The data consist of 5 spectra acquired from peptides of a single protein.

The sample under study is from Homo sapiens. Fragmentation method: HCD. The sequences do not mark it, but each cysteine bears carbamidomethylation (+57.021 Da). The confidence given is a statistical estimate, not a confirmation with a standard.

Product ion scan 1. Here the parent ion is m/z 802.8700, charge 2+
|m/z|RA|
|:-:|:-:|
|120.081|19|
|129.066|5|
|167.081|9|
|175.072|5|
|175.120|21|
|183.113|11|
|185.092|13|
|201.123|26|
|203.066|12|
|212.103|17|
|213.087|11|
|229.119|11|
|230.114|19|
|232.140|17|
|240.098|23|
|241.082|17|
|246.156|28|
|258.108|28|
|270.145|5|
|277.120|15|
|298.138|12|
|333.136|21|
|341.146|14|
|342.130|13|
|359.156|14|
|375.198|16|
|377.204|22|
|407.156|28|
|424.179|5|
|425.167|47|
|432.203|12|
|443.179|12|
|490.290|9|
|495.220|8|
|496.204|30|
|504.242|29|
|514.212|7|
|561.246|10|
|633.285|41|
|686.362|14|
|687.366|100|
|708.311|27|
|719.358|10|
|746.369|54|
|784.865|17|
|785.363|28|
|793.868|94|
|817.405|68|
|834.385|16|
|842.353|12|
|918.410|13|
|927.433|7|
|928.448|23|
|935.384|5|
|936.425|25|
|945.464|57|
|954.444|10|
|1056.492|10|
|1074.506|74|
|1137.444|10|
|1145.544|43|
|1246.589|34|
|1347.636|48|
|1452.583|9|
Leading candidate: QETTAEQALEEEAR 0.90
Annotated peaks: 175.120 is y1; 230.114 is a2; 240.098 is b2-H2O; 241.082 is b2-NH3; 246.156 is y2; 258.108 is b2; 341.146 is b3-H2O; 342.130 is b3-NH3; 359.156 is b3; 375.198 is y3; 443.179 is b4-NH3; 504.242 is y4; 514.212 is b5-NH3; 633.285 is y5; 746.369 is y6; 793.868 is p-H2O²⁺; 817.405 is y7; 842.353 is b8-NH3; 945.464 is y8; 954.444 is b9-H2O; 1056.492 is y9-H2O; 1074.506 is y9; 1145.544 is y10; 1246.589 is y11; 1347.636 is y12

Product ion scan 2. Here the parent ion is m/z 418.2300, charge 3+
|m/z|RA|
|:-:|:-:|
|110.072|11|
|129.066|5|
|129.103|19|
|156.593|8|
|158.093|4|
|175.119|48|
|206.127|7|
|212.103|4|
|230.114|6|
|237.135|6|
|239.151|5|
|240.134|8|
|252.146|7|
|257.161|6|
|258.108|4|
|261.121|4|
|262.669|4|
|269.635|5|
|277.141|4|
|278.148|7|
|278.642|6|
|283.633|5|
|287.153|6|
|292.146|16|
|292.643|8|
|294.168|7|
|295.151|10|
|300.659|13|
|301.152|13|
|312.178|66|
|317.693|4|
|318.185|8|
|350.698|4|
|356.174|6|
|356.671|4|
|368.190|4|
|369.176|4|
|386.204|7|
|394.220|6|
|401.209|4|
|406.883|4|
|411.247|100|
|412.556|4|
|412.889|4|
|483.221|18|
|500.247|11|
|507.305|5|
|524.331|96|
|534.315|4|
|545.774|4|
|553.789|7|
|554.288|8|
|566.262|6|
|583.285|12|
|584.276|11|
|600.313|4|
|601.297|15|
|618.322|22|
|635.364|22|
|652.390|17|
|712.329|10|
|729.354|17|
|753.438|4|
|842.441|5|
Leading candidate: KQENTQLVHR 0.99
Annotated peaks: 110.072 is immonium H; 156.593 is y2²⁺; 158.093 is y1-NH3; 175.119 is y1; 206.127 is y3²⁺; 212.103 is int TQ-H2O; 230.114 is int TQ; 237.135 is int VH; 239.151 is b2-H2O; 240.134 is b2-NH3; 257.161 is b2; 258.108 is int QE; 262.669 is y4²⁺; 292.146 is b5-H2O²⁺; 294.168 is y2-H2O; 295.151 is y2-NH3; 301.152 is b5²⁺; 312.178 is y2; 318.185 is y5-NH3²⁺; 356.174 is b6-H2O²⁺; 356.671 is b6-NH3²⁺; 368.190 is b3-H2O; 369.176 is b3-NH3; 386.204 is b3; 394.220 is y3-NH3; 411.247 is y3; 412.556 is p-NH3³⁺; 412.889 is p-NH3³⁺ isotope; 483.221 is b4-NH3; 500.247 is b4; 507.305 is y4-NH3; 524.331 is y4; 553.789 is y9-H2O²⁺; 554.288 is y9-H2O²⁺ isotope; 583.285 is b5-H2O; 601.297 is b5; 635.364 is y5-NH3; 652.390 is y5; 712.329 is b6-NH3; 729.354 is b6; 753.438 is y6; 842.441 is b7

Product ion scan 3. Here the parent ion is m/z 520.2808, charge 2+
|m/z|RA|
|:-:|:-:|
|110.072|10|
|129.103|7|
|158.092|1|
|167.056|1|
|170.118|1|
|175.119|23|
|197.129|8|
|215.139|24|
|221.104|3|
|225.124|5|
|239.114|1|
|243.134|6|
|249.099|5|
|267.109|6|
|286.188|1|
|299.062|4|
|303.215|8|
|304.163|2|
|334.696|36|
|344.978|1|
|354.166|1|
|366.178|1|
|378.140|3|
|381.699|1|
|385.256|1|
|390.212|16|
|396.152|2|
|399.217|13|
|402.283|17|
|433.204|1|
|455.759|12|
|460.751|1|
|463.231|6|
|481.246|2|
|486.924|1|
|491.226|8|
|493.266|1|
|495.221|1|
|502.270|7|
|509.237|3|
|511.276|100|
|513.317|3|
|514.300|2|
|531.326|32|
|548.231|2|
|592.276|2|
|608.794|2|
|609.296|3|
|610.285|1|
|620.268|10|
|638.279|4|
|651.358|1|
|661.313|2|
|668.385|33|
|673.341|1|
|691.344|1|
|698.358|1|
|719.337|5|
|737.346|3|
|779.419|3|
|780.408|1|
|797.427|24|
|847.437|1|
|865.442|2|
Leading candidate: ELEHEVKR 0.99
Annotated peaks: 110.072 is immonium H; 158.092 is y1-NH3; 175.119 is y1; 215.139 is a2; 225.124 is b2-H2O; 239.114 is int EH-CO; 243.134 is b2; 249.099 is int EH-H2O; 267.109 is int EH; 286.188 is y2-NH3; 303.215 is y2; 334.696 is y5²⁺; 354.166 is b3-H2O; 366.178 is int HEV; 378.140 is int EHE-H2O; 385.256 is y3-NH3; 390.212 is y6-H2O²⁺; 396.152 is int EHE; 399.217 is y6²⁺; 402.283 is y3; 455.759 is y7²⁺; 491.226 is b4-H2O; 495.221 is int EHEV; 509.237 is b4; 511.276 is p-H2O²⁺; 513.317 is y4-H2O; 514.300 is y4-NH3; 531.326 is y4; 610.285 is a5; 620.268 is b5-H2O; 638.279 is b5; 651.358 is y5-NH3; 668.385 is y5; 719.337 is b6-H2O; 737.346 is b6; 779.419 is y6-H2O; 780.408 is y6-NH3; 797.427 is y6; 847.437 is b7-H2O; 865.442 is b7

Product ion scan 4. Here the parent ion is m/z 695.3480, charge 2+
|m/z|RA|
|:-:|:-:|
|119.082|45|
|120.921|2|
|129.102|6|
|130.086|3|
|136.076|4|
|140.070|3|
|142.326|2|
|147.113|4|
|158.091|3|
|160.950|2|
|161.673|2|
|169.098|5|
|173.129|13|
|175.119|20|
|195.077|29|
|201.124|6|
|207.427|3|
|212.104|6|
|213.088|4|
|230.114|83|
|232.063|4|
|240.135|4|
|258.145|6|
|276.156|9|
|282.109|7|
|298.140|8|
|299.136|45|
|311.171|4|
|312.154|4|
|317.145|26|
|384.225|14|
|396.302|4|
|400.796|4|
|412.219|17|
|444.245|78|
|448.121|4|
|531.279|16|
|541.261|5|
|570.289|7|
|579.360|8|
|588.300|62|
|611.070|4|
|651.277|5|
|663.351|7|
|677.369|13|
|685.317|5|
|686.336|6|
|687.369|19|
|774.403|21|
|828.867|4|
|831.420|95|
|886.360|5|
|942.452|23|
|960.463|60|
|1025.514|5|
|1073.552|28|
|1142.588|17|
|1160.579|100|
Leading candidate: TQSLEGSVGSPAEK 0.99
Annotated peaks: 129.102 is y1-H2O; 130.086 is y1-NH3; 147.113 is y1; 169.098 is int PA; 173.129 is int SL-CO; 201.124 is int SL; 212.104 is b2-H2O; 213.088 is b2-NH3; 230.114 is b2; 258.145 is y2-H2O; 276.156 is y2; 298.140 is int PAE; 299.136 is b3-H2O; 317.145 is b3; 412.219 is b4-H2O; 444.245 is y4; 531.279 is y5; 541.261 is b5-H2O; 570.289 is y6-H2O; 588.300 is y6; 685.317 is b7-H2O; 686.336 is p-H2O²⁺; 687.369 is y7; 774.403 is y8; 831.420 is y9; 942.452 is y10-H2O; 960.463 is y10; 1073.552 is y11; 1160.579 is y12

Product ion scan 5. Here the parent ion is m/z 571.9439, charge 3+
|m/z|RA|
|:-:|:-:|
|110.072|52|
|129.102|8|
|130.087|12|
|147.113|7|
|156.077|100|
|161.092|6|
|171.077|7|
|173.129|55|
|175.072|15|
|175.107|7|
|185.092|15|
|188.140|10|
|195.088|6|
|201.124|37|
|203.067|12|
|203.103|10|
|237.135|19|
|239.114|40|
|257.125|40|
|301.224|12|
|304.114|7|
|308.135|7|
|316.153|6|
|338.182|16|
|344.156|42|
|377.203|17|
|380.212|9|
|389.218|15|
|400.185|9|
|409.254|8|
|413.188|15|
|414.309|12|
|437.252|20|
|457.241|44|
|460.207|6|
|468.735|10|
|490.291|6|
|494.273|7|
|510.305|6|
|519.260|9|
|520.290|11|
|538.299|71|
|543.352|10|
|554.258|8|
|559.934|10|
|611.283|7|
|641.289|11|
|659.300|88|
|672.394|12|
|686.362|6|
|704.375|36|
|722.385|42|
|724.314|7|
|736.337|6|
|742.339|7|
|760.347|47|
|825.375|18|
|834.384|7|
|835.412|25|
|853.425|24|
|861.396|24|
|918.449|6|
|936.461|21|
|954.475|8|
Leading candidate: SLVHTPSMTTSDLSTH 0.99
Annotated peaks: 110.072 is immonium H; 156.077 is y1; 173.129 is a2; 175.072 is int SD-CO; 175.107 is int TT-CO; 185.092 is int PS; 201.124 is b2; 203.067 is int SD; 203.103 is int TT; 237.135 is int VH; 239.114 is y2-H2O; 257.125 is y2; 304.114 is int TSD; 316.153 is int SDL; 338.182 is int VHT; 344.156 is y3; 409.254 is a4; 437.252 is b4; 457.241 is y4; 468.735 is b9-H2O²⁺; 510.305 is a5; 519.260 is b10-H2O²⁺; 520.290 is b5-H2O; 538.299 is b5; 554.258 is y5-H2O; 641.289 is y6-H2O; 659.300 is y6; 704.375 is b7-H2O; 722.385 is b7; 742.339 is y7-H2O; 760.347 is y7; 835.412 is b8-H2O; 853.425 is b8; 861.396 is y8; 936.461 is b9-H2O; 954.475 is b9

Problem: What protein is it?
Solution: Rab11 family-interacting protein 4 (RAB11FIP4, Q86YS3).

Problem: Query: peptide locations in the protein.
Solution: TQSLEGSVGSPAEK (162-175), SLVHTPSMTTSDLSTH (189-204), KQENTQLVHR (369-378), QETTAEQALEEEAR (389-402), ELEHEVKR (541-548).

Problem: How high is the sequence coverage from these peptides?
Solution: The coverage comes to 62 of 637 residues, or 10%.